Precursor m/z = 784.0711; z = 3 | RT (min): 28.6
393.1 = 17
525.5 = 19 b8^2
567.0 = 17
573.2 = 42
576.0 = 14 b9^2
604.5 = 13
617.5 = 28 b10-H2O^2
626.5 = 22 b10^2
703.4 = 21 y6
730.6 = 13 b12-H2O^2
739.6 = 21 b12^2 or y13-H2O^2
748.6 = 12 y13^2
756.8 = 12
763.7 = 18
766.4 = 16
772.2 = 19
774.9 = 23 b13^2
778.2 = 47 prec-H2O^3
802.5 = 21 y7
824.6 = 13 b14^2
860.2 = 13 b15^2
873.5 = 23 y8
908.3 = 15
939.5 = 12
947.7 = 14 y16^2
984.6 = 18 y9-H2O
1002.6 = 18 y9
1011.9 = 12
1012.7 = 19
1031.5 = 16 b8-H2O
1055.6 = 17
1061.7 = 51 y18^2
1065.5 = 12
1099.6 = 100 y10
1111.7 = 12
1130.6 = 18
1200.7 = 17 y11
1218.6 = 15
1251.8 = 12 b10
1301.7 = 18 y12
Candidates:
* EVVEERLH(+57.02)TTPEAVAELNTR (fair, 75%)
* EVVEE(+57.02)RLHTTPEAVAELNTR (speculative, 10%)
The doubt is over which residue is modified.

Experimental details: Experimental condition: run type: fraction series; organism: Candidatus Nanohaloarchaeum antarcticus with Halorubrum lacusprofundi (enrichment co-culture); material: cells (whole cell protein extract); extract: SDS-PAGE gel slice, in-gel trypsin digest; fraction: gel slice 52-95 kDa. Digestion was done with trypsin. Analysis was carried out on Orbitrap Fusion Lumos. Fragment masses are of low resolution, good to about 0.5 m/z.